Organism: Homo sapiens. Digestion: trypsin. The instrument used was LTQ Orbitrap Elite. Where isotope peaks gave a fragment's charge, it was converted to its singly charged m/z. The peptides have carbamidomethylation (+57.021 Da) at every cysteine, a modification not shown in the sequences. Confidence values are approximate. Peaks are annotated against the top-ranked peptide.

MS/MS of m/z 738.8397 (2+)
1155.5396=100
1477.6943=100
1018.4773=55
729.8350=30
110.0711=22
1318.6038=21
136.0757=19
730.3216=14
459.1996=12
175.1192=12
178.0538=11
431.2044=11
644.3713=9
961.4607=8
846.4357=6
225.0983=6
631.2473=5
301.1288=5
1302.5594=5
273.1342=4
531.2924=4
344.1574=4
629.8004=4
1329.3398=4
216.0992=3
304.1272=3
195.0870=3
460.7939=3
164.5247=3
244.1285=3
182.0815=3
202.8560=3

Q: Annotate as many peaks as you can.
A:
y1	175.1192
y4	531.2924
y5	644.3713
y7	846.4357
y8	961.4607
y9	1018.4773
y10	1155.5396
y11	1318.6038
b4	459.1996
b6	631.2473
b12	1302.5594
b3-H2O	304.1272
a4	431.2044
precursor-H2O++	729.8350
precursor-NH3++	730.3216
int. HG	195.0870
int. YH-CO	273.1342
int. YH	301.1288
imm(H)	110.0711
imm(Y)	136.0757

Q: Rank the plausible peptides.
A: GTYHGDSDLQLDR
Confidence: 0.99
Competing matches: none close

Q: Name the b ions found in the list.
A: b4, b6 and b12.

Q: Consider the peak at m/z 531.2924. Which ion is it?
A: Peak at m/z 531.2924, assigned y4: the last 4 residues (QLDR), charge 1+.